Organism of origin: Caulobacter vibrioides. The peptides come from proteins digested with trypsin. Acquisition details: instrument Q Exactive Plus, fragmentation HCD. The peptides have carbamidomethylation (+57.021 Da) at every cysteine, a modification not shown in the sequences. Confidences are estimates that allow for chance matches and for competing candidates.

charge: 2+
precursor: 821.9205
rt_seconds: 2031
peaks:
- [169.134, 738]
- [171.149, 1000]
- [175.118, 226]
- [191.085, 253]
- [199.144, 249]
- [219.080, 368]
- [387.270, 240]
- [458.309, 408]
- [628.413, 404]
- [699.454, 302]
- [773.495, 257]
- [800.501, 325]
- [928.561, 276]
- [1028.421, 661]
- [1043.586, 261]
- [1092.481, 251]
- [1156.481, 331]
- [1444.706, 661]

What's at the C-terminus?
The residue is arginine (R).

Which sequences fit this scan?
{"VVGDNDDQTAGIAIVR": "99%"}

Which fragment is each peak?
a2 171.149
y1 175.118
b2 199.144
y3 387.270
y4 458.309
y6 628.413
y7 699.454
y8 800.501
y9 928.561
y10 1043.586
y14 1444.706

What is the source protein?
Chaperonin GroEL (groEL, B8H163), residues 429 to 444.

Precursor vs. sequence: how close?
Using the theoretical m/z of 821.9234, one obtains an error of -3.5 ppm.